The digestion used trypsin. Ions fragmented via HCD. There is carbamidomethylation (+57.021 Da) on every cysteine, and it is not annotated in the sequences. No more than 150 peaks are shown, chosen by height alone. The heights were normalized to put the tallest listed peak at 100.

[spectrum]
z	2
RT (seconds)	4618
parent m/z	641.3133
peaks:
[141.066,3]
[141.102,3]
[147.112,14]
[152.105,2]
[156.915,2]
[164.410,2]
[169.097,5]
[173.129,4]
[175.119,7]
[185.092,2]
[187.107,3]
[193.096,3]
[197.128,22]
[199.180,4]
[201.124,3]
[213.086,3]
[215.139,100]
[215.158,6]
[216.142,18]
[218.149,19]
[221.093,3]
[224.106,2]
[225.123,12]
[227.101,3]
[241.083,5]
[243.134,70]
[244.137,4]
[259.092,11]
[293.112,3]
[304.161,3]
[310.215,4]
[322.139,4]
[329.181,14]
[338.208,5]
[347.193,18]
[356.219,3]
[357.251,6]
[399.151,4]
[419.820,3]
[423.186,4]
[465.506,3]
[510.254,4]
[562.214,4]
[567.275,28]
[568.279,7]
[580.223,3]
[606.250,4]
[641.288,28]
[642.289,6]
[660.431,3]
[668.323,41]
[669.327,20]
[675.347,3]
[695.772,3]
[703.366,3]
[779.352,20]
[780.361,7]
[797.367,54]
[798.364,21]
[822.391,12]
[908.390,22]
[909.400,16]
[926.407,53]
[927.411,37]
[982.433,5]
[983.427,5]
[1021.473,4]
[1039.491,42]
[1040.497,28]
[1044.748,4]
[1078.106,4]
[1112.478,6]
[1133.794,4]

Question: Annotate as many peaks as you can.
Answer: 147.112 y1 +K, 218.149 y2 +A, 347.193 y3 +E, 510.254 y4 +Y, 567.275 y5 +G, 668.323 y6 +T, 797.367 y7 +E, 926.407 y8 +E, 1039.491 y9 +L, 243.134 b2 +EL, 356.219 b3 +L, 201.124 y2-NH3, 329.181 y3-H2O, 779.352 y7-H2O, 908.390 y8-H2O, 1021.473 y9-H2O, 225.123 b2-H2O, 338.208 b3-H2O, 215.139 a2, 193.096 internal GY-CO, 221.093 internal GY, 241.083 internal EE-H2O, 259.092 internal EE, 293.112 internal YE, 322.139 internal TGY, 216.142 a2 isotope, 244.137 b2 isotope, 568.279 y5 isotope, 669.327 y6 isotope, 780.361 y7-H2O isotope, 798.364 y7 isotope, 909.400 y8-H2O isotope, 927.411 y8 isotope, 1040.497 y9 isotope

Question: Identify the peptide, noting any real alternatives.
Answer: ELLEETGYEAK
Certainty: secure, 99%

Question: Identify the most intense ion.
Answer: Peak m/z 215.139 -> a2: the first 2 residues (EL), charge 1+, minus CO.

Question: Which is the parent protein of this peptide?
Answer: GDP-mannose pyrophosphatase (B9G79_03470, A0A1Z3ND38, Bdellovibrio bacteriovorus), residues 92 to 102.